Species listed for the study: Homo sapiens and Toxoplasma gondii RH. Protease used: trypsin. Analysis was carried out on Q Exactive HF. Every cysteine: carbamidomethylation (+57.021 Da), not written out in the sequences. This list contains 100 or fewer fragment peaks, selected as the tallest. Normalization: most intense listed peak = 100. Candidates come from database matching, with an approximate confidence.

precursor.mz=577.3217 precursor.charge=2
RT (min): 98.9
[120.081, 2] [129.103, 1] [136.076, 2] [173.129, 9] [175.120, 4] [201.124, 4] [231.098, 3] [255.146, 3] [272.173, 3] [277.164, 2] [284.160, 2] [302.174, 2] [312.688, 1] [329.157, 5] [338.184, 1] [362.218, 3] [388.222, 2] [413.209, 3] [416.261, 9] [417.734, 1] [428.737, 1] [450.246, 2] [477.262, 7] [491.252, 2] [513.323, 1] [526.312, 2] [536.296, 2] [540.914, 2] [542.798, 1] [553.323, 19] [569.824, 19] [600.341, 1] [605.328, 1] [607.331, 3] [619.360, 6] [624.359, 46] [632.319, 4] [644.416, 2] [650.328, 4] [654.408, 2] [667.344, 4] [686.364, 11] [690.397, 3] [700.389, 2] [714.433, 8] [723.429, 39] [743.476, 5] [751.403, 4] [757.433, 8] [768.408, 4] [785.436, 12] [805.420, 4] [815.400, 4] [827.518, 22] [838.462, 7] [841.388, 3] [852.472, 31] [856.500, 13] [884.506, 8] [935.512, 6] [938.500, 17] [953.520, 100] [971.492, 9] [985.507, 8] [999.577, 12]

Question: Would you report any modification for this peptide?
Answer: The answer is no.

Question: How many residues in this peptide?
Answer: Its length is 11 residues.

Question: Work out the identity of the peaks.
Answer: 175.120 is y1, 416.261 is y4, 553.323 is y5, 277.164 is y5++, 624.359 is y6, 723.429 is y7, 362.218 is y7++, 852.472 is y8, 953.520 is y9, 477.262 is y9++, 201.124 is b2, 302.174 is b3, 536.296 is y5-NH3, 607.331 is y6-NH3, 417.734 is y8-H2O++, 935.512 is y9-H2O, 284.160 is b3-H2O, 413.209 is b4-H2O, 173.129 is a2, 231.098 is TE internal

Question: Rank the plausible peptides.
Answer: SITEVAHGLAR (99%)

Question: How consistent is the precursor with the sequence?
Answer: Theoretical m/z = 577.3198, thus error = +3.2 ppm.

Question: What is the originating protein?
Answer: Fructose-bisphosphate aldolase 1 (ald-1, Q8I8I2, Toxoplasma gondii), residues 164 to 174 (other genes whose proteins hold it: 1).

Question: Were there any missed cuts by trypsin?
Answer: Zero.

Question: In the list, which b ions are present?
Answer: b2 and b3.